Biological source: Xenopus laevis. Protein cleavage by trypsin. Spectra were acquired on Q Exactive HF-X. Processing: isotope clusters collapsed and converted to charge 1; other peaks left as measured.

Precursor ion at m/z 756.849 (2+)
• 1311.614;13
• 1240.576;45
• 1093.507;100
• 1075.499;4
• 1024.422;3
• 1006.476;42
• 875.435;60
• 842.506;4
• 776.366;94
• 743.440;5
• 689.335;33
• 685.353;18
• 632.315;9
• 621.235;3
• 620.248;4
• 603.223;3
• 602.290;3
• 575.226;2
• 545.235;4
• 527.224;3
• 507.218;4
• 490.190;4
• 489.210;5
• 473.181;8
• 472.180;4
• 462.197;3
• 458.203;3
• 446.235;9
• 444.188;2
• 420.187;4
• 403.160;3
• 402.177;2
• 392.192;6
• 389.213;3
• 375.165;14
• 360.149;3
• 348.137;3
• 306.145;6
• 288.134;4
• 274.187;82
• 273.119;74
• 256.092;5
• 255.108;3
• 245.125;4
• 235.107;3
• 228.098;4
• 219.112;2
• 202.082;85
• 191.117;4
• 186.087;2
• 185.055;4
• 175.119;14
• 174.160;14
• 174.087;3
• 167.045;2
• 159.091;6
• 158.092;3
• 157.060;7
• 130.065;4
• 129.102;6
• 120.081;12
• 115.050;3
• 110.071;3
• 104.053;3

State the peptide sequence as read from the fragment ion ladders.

A precursor at m/z 756.849 with charge 2+ means a neutral mass of 1511.683 Da.

y series (read from the C-terminus; start 19.018, water plus a proton):
y1 175.119: +156.101 = R
y2 274.187: +99.068 = V
y3 389.213: +115.026 = D
y4 446.235: +57.022 = G
y5 632.315: +186.080 = W
y6 689.335: +57.020 = G
y7 776.366: +87.031 = S
y8 875.435: +99.069 = V
y9 1006.476: +131.041 = M
y10 1093.507: +87.031 = S
y11 1240.576: +147.069 = F
y12 1311.614: +71.038 = A
Mass difference, last y ion to MH+: 201.08 = tentatively N + S, order unknown

b ions read from the N-terminal end; the starting point is a proton (1.007):
b2 202.082: +201.075 = tentatively N + S, order unknown
b3 273.119: +71.037 = A
b4 420.187: +147.068 = F
b5 507.218: +87.031 = S

From these steps alone: <gap 201.075>AFSMVSGWGDVR.

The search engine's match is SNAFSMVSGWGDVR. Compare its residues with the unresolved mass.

Gap 201.075 -> SN (201.075)
Total: 1511.683 Da calculated, 1511.683 Da from the precursor.

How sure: high, 99%
Peak assignments: Imm-M at 104.053; Imm-F at 120.081; y(1)-NH3+ at 158.092; Imm-W at 159.091; a(2)+ at 174.087; y(1)+ at 175.119; b(2)-NH3+ at 185.055; NA internal at 186.087; AF-CO internal at 191.117; b(2)+ at 202.082; AF internal at 219.112; FS internal at 235.107; a(3)+ at 245.125; b(3)-H2O+ at 255.108; b(3)-NH3+ at 256.092; b(3)+ at 273.119; y(2)+ at 274.187; AFS-H2O internal at 288.134; AFS internal at 306.145; y(3)+ at 389.213; a(4)+ at 392.192; b(4)-H2O+ at 402.177; b(4)-NH3+ at 403.160; b(4)+ at 420.187; y(4)+ at 446.235; WGDV internal at 458.203; b(5)-H2O+ at 489.210; b(5)-NH3+ at 490.190; b(5)+ at 507.218; b(6)-H2O+ at 620.248; b(6)-NH3+ at 621.235; y(5)+ at 632.315; y(6)+ at 689.335; y(7)+ at 776.366; y(8)+ at 875.435; y(9)+ at 1006.476; y(10)-H2O+ at 1075.499; y(10)+ at 1093.507; y(11)+ at 1240.576; y(12)+ at 1311.614